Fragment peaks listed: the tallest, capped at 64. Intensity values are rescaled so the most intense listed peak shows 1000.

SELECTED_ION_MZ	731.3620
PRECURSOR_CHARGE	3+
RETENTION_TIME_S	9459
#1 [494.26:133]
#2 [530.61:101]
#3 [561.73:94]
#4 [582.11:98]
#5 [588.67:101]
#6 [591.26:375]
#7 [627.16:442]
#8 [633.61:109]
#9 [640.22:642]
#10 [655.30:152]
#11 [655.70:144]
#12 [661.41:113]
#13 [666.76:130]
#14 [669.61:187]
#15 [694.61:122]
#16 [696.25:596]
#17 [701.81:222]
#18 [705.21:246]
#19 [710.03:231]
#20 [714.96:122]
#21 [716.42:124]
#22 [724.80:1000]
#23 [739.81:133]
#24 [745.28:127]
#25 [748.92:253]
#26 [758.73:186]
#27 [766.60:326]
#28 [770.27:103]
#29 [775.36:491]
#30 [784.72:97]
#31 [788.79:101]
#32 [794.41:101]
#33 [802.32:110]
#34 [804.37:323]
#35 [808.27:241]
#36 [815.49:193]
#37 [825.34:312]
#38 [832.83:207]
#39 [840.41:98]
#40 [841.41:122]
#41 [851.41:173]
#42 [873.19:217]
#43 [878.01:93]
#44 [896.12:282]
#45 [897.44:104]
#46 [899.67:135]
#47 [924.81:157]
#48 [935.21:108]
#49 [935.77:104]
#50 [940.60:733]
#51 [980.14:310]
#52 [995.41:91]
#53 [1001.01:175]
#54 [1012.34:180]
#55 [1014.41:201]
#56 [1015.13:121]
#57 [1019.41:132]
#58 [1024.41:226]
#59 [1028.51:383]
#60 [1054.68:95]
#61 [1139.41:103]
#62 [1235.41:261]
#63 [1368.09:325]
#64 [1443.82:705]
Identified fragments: 494.26 y4 | 770.27 y6 | 940.60 y8 | 591.26 y10^2 | 748.92 y13^2 | 899.67 y15^2 | 935.21 y16^2 | 696.25 b6 | 825.34 b7 | 1139.41 b10 | 627.16 b11^2 | 655.30 b12^2 | 980.14 b17^2
Rank 1: HGEAWDEADKLGLEFFLSK (prob. 99%)
Mods: none | Calculated monoisotopic mass: 2191.0586 Da | Error: +2.5 ppm | Matched intensity: 26% | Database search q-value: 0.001 | Organism: Desulfobacula toluolica | Neutral mass: 2191.064 Da

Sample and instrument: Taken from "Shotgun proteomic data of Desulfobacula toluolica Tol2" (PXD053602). Organism of origin: Desulfobacula toluolica Tol2. The sample: strain: Tol2; material: cells. Protease used: trypsin. Source instrument: Bruker Daltonics amaZon series. Fragment tolerance: 0.5 m/z.